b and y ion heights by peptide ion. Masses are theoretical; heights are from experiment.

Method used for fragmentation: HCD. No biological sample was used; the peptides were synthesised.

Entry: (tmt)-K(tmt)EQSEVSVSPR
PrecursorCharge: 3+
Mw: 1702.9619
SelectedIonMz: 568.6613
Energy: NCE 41
MZ: [175.1190, 272.1717, 294.2177, 358.7390, 359.2037, 422.7683, 458.2722, 466.2843, 530.8056, 545.3042, 580.3398, 623.8558, 644.3726, 673.3900, 716.9060, 773.4152, 860.4472, 988.5058, 1060.6039, 1117.5483]
I: [0.540, 0.240, 0.100, 0.300, 0.120, 0.160, 0.070, 0.150, 1.000, 0.260, 0.450, 0.800, 0.220, 0.100, 0.090, 0.420, 0.200, 0.130, 0.100, 0.170]
annotation: ["y1", "y2", "b1(2+)", "b2(2+)", "y3", "b3(2+)", "y4", "b4(2+)", "b5(2+)", "y5", "b6(2+)", "b7(2+)", "y6", "b8(2+)", "b9(2+)", "y7", "y8", "y9", "b5", "y10"]

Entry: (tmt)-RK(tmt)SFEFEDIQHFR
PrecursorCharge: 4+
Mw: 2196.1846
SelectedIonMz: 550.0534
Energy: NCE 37
MZ: [175.1190, 230.1268, 277.5253, 294.1561, 322.1874, 350.6981, 369.5623, 408.2116, 415.7843, 418.5851, 459.2463, 461.5993, 489.3185, 499.9416, 537.6363, 553.8398, 587.3049, 627.3740, 691.8953, 700.3889, 749.4088, 805.9507, 815.4158, 869.9800, 944.4584, 1091.5269]
I: [0.240, 0.080, 0.010, 0.010, 0.190, 0.050, 0.160, 0.020, 0.010, 0.060, 0.430, 0.140, 0.010, 0.800, 0.040, 0.170, 0.340, 0.060, 0.110, 0.130, 1.000, 0.060, 0.090, 0.050, 0.050, 0.020]
annotation: ["y1", "y3(2+)", "b3(3+)", "y4(2+)", "y2", "y5(2+)", "b5(3+)", "y6(2+)", "b3(2+)", "b6(3+)", "y3", "b7(3+)", "b4(2+)", "b8(3+)", "b9(3+)", "b5(2+)", "y4", "b6(2+)", "b7(2+)", "y5", "b8(2+)", "b9(2+)", "y6", "b10(2+)", "y7", "y8"]

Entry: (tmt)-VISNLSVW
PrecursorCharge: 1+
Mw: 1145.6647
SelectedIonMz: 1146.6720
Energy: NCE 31
MZ: [329.2386, 442.3227, 529.3547, 643.3976, 756.4817, 843.5137, 942.5822]
I: [0.440, 0.370, 0.240, 0.610, 0.600, 1.000, 0.430]
annotation: ["b1", "b2", "b3", "b4", "b5", "b6", "b7"]

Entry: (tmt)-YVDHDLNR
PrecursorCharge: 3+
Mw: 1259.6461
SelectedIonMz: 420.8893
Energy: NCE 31
MZ: [175.1190, 289.1619, 327.6695, 372.6975, 393.2336, 402.2459, 430.2110, 492.3019, 517.2729, 607.3289, 654.3318, 769.3588]
I: [0.240, 0.050, 0.230, 0.180, 0.210, 0.460, 0.380, 0.150, 0.650, 1.000, 0.050, 0.090]
annotation: ["y1", "y2", "y5(2+)", "b4(2+)", "b1", "y3", "b5(2+)", "b2", "y4", "b3", "y5", "y6"]

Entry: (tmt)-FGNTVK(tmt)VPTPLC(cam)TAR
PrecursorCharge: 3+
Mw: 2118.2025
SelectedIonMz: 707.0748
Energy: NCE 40
MZ: [175.1190, 246.1561, 347.2037, 377.2386, 434.2601, 507.2344, 548.3030, 553.3422, 602.8763, 620.3185, 649.3507, 686.4026, 701.9266, 717.3712, 735.9368, 748.4191, 750.4529, 786.4607, 806.9950, 818.4189, 843.4821, 871.9929, 887.0103, 915.4717, 937.5341, 973.0527, 1014.5401, 1105.6770, 1204.7454, 1371.7980]
I: [0.500, 0.070, 0.070, 0.190, 0.110, 0.080, 0.200, 0.850, 0.440, 0.040, 0.330, 0.090, 0.270, 0.320, 0.040, 0.240, 0.030, 0.030, 0.050, 0.060, 0.030, 0.080, 0.010, 1.000, 0.040, 0.080, 0.260, 0.070, 0.030, 0.070]
annotation: ["y1", "y2", "y3", "b1", "b2", "y4", "b3", "b6(2+)", "b7(2+)", "y5", "b4", "y10(2+)", "b9(2+)", "y6", "y11(2+)", "b5", "b10(2+)", "y12(2+)", "b11(2+)", "y7", "y13(2+)", "y14(2+)", "b12(2+)", "y8", "b13(2+)", "b14(2+)", "y9", "b6", "b7", "y10"]

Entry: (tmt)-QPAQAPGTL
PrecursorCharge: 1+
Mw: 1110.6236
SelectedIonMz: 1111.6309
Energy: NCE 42
MZ: [132.1019, 233.1496, 358.2288, 387.2238, 455.2816, 458.2609, 526.3187, 654.3773, 725.4144]
I: [0.010, 0.050, 1.000, 0.090, 0.140, 0.020, 0.270, 0.210, 0.030]
annotation: ["y1", "y2", "b1", "y4", "b2", "y5", "b3", "b4", "b5"]

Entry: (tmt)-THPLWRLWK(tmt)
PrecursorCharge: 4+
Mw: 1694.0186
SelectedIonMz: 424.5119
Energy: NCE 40
MZ: [234.6420, 283.1684, 331.2179, 339.7104, 376.2757, 416.2737, 468.2768, 509.3134, 562.3550, 565.8555, 614.3818, 675.4391, 678.4136, 864.4929]
I: [0.060, 0.030, 1.000, 0.010, 0.640, 0.090, 0.640, 0.690, 0.450, 0.820, 0.290, 0.350, 0.040, 0.040]
annotation: ["b2(2+)", "b3(2+)", "b1", "b4(2+)", "y1", "y4(2+)", "b2", "y5(2+)", "y2", "y6(2+)", "y7(2+)", "y3", "b4", "b5"]

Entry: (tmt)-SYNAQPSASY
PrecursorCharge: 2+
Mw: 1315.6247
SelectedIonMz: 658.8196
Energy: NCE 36
MZ: [182.0812, 269.1132, 317.2022, 480.2656, 524.2351, 594.3085, 665.3456, 793.4042, 977.4890, 1048.5261]
I: [0.280, 0.220, 0.100, 0.180, 0.120, 0.710, 0.680, 1.000, 0.060, 0.030]
annotation: ["y1", "y2", "b1", "b2", "y5", "b3", "b4", "b5", "b7", "b8"]

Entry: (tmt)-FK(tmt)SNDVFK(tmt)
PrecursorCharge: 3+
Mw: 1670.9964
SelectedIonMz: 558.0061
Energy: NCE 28
MZ: [367.7519, 376.2757, 377.2386, 411.2679, 468.2894, 523.3442, 525.8029, 575.3370, 622.4125, 648.3898, 648.8713, 737.4395, 851.4824, 938.5145]
I: [0.050, 0.070, 0.020, 0.030, 0.070, 0.120, 1.000, 0.180, 0.260, 0.060, 0.060, 0.020, 0.010, 0.010]
annotation: ["b2(2+)", "y1", "b1", "b3(2+)", "b4(2+)", "y2", "b5(2+)", "b6(2+)", "y3", "y7(2+)", "b7(2+)", "y4", "y5", "y6"]

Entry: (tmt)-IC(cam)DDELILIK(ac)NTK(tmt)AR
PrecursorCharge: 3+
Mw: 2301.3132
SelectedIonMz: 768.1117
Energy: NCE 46
MZ: [175.1190, 246.1561, 302.2106, 343.2543, 494.8087, 503.2849, 551.3507, 603.4139, 618.3119, 704.4617, 733.3388, 818.5046, 862.3814, 975.4655, 988.6101, 1088.5496, 1101.6942, 1201.6335, 1214.7782, 1327.8623, 1440.9464]
I: [0.360, 0.100, 0.020, 0.410, 0.030, 0.160, 0.040, 0.050, 0.280, 0.060, 0.750, 0.120, 1.000, 0.440, 0.160, 0.170, 0.110, 0.030, 0.120, 0.060, 0.020]
annotation: ["y1", "y2", "y3(2+)", "b1", "y6(2+)", "b2", "y7(2+)", "y3", "b3", "y4", "b4", "y5", "b5", "b6", "y6", "b7", "y7", "b8", "y8", "y9", "y10"]

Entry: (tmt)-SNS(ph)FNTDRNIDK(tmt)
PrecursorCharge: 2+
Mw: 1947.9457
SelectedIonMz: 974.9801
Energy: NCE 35
MZ: [317.2022, 376.2757, 431.2452, 491.3027, 602.8278, 604.3867, 676.3620, 718.4297, 787.3459, 874.5308, 989.5577, 1075.4294, 1090.6053, 1204.6483, 1351.7168]
I: [0.110, 1.000, 0.120, 0.100, 0.020, 0.040, 0.150, 0.100, 0.060, 0.320, 0.040, 0.030, 0.030, 0.030, 0.070]
annotation: ["b1", "y1", "b2", "y2", "y8(2+)", "y3", "y9(2+)", "y4", "b11(2+)", "y5", "y6", "b7", "y7", "y8", "y9"]

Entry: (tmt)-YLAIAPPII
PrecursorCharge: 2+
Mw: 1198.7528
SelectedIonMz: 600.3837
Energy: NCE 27
MZ: [132.1019, 342.2387, 439.2915, 506.3176, 510.3286, 577.3547, 690.4388, 761.4759, 858.5287, 1068.6655]
I: [0.010, 0.070, 0.710, 0.020, 0.030, 0.070, 0.210, 1.000, 0.020, 0.020]
annotation: ["y1", "y3", "y4", "b2", "y5", "b3", "b4", "b5", "b6", "b8"]